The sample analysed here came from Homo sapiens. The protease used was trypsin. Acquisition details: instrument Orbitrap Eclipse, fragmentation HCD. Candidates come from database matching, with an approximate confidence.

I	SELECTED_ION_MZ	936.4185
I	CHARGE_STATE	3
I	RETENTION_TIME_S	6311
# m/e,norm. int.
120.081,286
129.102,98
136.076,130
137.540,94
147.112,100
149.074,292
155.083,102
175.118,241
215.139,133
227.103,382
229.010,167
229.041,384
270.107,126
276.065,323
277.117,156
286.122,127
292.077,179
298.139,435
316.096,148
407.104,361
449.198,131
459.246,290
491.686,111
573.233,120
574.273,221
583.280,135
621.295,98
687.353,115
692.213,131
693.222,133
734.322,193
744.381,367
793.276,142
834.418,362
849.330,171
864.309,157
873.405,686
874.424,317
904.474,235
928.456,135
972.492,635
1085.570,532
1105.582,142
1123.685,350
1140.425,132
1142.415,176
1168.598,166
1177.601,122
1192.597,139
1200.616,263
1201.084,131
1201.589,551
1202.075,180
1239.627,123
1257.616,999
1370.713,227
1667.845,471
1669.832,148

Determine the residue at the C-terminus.
R (arginine).

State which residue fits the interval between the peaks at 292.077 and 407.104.
The gap amounts to 115.027; the matching residue is aspartate (D) at residue mass 115.027.

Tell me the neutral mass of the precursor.
Evaluating 3 × (m/z − 1.00728) gives 2806.234 Da.

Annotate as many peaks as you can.
y1 +R at 175.118 | y3 +FH at 459.246 | y4 +D at 574.273 | y5 +L at 687.353 | y6 +G at 744.381 | y7 +E at 873.405 | y8 +V at 972.492 | y9 +L at 1085.570 | y10 +N(deam) at 1200.616 | y11 +G at 1257.616 | y12 +L at 1370.713 | y15 +PEA at 1667.845 | y15++ at 834.418 | y22++ at 1201.084 | b2 +MC(cam) at 292.077 | b3 +D at 407.104 | b6 +PGM at 692.213 | b7 +T at 793.276 | b8 +A at 864.309 | b10 +FE at 1140.425 | y11-H2O at 1239.627 | PG internal at 155.083 | EP internal at 227.103 | DPG internal at 270.107 | C(cam)D internal at 276.065 | FE internal at 277.117 | PGM internal at 286.122 | PEA internal at 298.139 | F immonium at 120.081

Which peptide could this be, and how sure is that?
#1 MC(cam)DPGMTAFEPEALGN(deam)LVEGLDFHR 0.98

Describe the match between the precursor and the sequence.
The calculated m/z equals 936.4206; accordingly, the error equals -2.3 ppm.

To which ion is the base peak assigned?
m/z 1257.616 is due to y11, that is, the last 11 residues (GNLVEGLDFHR), charge 1+.